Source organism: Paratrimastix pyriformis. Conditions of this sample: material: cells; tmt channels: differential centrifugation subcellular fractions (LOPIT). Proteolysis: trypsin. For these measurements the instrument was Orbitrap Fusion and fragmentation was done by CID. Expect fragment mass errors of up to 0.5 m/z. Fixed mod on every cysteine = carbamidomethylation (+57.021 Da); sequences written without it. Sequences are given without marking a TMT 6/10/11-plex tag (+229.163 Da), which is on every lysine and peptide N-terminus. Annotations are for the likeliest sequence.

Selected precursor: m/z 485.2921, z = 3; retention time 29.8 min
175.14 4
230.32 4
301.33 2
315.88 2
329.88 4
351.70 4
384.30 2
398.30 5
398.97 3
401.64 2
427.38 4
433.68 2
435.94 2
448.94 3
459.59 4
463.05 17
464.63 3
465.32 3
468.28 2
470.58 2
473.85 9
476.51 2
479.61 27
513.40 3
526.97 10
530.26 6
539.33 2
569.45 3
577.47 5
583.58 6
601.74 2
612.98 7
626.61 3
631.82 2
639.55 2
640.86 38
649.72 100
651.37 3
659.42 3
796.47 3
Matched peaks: {"175.14": "y1", "301.33": "b1", "384.30": "y3-18", "463.05": "b4^2+", "479.61": "p-18^3+", "526.97": "b5^2+", "530.26": "y4", "577.47": "y7^2+", "583.58": "b6^2+", "640.86": "b7^2+", "659.42": "y5", "796.47": "y6"}
Call: AKHEQLNR
How sure: confident
PTMs: only the fixed ones | Theoretical neutral mass: 1452.8567 Da | Error: -1.5 ppm | Share of listed intensity explained: 40% | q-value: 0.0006 | From protein: Replication protein A subunit (PAPYR_1678, A0ABQ8UX76) | Measured neutral mass: 1452.854 Da | Order not shown by the fragments: none